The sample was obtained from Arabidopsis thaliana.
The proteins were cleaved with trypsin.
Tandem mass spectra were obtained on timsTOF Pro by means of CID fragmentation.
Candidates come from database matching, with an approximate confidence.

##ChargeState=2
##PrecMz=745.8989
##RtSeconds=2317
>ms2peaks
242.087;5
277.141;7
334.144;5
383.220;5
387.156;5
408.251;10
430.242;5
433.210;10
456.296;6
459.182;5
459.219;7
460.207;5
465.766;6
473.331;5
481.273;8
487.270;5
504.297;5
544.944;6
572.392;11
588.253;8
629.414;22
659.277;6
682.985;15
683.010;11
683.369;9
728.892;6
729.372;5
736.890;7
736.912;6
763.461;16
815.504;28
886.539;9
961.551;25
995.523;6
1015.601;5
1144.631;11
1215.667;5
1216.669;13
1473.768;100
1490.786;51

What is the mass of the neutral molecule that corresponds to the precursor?
Applying (m/z − 1.00728) × 2 yields 1489.783 Da.

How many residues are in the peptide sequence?
Its length is 13 residues.

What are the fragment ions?
y4: 473.33
y5 +V: 572.39
y6 +G: 629.41
y7 +W: 815.50
y7^2: 408.25
y8 +A: 886.54
y9 +E: 1015.60
y10 +E: 1144.63
y11 +A: 1215.67
y4-17: 456.30
b4-17: 459.18
b6-17: 659.28
parent-18^2: 736.89

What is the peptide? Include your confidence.
#1 QFAEEAWGVGKLR, 0.90